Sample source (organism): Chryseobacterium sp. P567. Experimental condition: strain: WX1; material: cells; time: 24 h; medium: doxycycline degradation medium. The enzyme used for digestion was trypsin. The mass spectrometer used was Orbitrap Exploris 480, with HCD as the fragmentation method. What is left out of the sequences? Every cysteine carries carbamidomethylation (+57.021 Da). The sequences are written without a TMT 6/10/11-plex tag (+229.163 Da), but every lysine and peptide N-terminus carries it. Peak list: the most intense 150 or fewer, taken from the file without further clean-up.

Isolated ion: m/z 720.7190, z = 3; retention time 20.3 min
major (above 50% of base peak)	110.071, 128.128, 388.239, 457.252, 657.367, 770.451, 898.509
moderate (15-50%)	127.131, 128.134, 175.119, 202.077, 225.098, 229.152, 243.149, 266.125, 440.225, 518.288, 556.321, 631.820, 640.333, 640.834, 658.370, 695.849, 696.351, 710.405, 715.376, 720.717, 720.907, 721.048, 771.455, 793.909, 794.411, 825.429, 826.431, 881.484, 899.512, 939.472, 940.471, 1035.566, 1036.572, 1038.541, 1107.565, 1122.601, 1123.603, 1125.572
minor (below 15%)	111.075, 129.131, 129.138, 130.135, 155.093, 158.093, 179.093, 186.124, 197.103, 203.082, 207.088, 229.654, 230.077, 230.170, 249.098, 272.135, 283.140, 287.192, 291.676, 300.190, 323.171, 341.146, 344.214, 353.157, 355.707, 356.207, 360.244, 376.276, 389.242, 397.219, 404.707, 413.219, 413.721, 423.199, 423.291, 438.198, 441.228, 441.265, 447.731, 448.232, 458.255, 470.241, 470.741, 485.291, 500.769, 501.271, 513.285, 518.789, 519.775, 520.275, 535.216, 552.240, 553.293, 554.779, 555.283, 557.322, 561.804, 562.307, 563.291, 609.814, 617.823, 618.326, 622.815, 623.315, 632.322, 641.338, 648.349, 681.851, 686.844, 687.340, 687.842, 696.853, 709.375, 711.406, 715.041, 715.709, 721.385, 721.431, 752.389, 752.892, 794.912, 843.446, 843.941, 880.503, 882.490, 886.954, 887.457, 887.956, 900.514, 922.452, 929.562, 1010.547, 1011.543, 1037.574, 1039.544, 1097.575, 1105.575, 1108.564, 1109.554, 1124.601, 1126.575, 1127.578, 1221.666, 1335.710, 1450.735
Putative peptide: GTPPQDNVSHQITVPANR (99%)
PTMs: only the fixed ones | Chemical formula: C89[13C]4H151N28[15N]O30 | Calculated mass: 2159.1286 Da | Share of listed intensity explained: 83% | Bonds covered: 14 of 17 | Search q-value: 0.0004 | Neutral mass: 2159.135 Da | Specificity: one end was not made by the enzyme | Residues whose order the peaks leave open: P4-Q5, P15-N17
What each peak is: 110.071 imm. H | 111.075 imm. H isotope | 127.131 reporter ion | 128.128 reporter ion | 128.134 reporter ion | 129.131 reporter ion | 129.138 reporter ion | 130.135 reporter ion | 158.093 y1-NH3+ | 175.119 y1+ | 197.103 int SH-CO | 207.088 int SH-H2O | 225.098 int SH | 230.077 int DN | 230.170 cleaved tag | 266.125 int HQ | 272.135 y2-NH3+ | 283.140 int PAN | 287.192 b1+ | 323.171 int PPQ | 341.146 int PQD | 353.157 int SHQ | 360.244 a2+ | 388.239 b2+ | 389.242 b2+ isotope | 438.198 int PPQD | 440.225 y4-NH3+ | 441.228 y4-NH3+ isotope | 457.252 y4+ | 458.255 y4+ isotope | 485.291 b3+ | 518.288 y9++ | 518.789 y9++ isotope | 552.240 int PPQDN | 553.293 y10-NH3++ | 556.321 y5+ | 557.322 y5+ isotope | 561.804 y10++ | 562.307 y10++ isotope | 622.815 b10-H2O++ | 623.315 b10-H2O++ isotope | 631.820 b10++ | 632.322 b10++ isotope | 657.367 y6+ | 658.370 y6+ isotope | 686.844 b11-H2O++ | 687.340 b11-NH3++ | 687.842 b11-NH3++ isotope | 695.849 b11++ | 696.351 b11++ isotope | 696.853 b11++ 2nd isotope | 710.405 b5+ | 711.406 b5+ isotope | 715.041 p-NH3+++ | 715.376 p-NH3+++ isotope | 715.709 p-NH3+++ 2nd isotope | 720.717 p+++ | 721.048 p+++ isotope | 721.385 p+++ 2nd isotope | 752.389 b12++ | 752.892 b12++ isotope | 770.451 y7+ | 771.455 y7+ isotope | 793.909 b13-H2O++ | 794.411 b13-H2O++ isotope | 794.912 b13-H2O++ 2nd isotope | 825.429 b6+ | 826.431 b6+ isotope | 843.446 b14-H2O++ | 843.941 b14-NH3++ | 880.503 y8-H2O+ | 881.484 y8-NH3+ | 882.490 y8-NH3+ isotope | 886.954 y16++ | 887.457 y16++ isotope | 887.956 y16++ 2nd isotope | 898.509 y8+ | 899.512 y8+ isotope | 900.514 y8+ 2nd isotope | 922.452 b7-NH3+ | 939.472 b7+ | 940.471 b7+ isotope | 1010.547 a8+ | 1011.543 a8+ isotope | 1035.566 y9+ | 1036.572 y9+ isotope | 1037.574 y9+ 2nd isotope | 1038.541 b8+ | 1039.544 b8+ isotope | 1097.575 a9+ | 1105.575 y10-NH3+ | 1107.565 b9-H2O+ | 1108.564 b9-H2O+ isotope | 1122.601 y10+ | 1123.603 y10+ isotope | 1124.601 y10+ 2nd isotope | 1125.572 b9+ | 1126.575 b9+ isotope | 1127.578 b9+ 2nd isotope | 1221.666 y11+ | 1335.710 y12+ | 1450.735 y13+